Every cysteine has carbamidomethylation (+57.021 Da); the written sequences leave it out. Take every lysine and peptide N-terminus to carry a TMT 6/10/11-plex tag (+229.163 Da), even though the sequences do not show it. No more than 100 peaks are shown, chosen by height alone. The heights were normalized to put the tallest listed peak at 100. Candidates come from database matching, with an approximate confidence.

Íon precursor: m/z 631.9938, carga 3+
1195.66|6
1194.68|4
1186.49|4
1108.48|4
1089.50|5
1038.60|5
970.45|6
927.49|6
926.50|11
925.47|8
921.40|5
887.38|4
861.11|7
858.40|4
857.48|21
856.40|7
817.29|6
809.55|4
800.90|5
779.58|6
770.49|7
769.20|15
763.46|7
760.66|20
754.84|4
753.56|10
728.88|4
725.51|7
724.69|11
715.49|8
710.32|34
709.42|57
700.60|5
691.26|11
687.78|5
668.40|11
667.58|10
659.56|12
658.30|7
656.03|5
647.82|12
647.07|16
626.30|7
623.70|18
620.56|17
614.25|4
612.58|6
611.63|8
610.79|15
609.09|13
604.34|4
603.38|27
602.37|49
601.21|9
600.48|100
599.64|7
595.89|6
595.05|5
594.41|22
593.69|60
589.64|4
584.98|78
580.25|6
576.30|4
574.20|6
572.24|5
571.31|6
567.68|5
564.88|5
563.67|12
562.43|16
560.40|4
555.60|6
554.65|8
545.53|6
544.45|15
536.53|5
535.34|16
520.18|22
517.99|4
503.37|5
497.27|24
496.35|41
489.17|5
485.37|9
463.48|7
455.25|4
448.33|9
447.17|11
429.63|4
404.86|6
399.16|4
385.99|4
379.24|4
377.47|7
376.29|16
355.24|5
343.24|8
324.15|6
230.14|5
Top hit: DGSLPPELSCIPSHR - 0.90
Intensity explained: 17%; Bonds covered: 9 of 14; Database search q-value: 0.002; Residues whose order the peaks leave open: D1-S3, P6-E7, S13-R15
Peak identities: 399.16 y3+, 496.35 y4+, 609.09 y5+, 769.20 y6+, 856.40 y7+, 485.37 y8++, 1195.66 y10+, 647.07 y11++, 489.17 b3+, 602.37 b4+, 925.47 b7+, 1038.60 b8+, 520.18 b8++

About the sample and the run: Sample species: Homo sapiens. Sample details: fraction: 18. Peptides were produced with trypsin as the protease. Spectra were recorded on Orbitrap Fusion Lumos using CID fragmentation. Expect fragment mass errors of up to 0.5 m/z.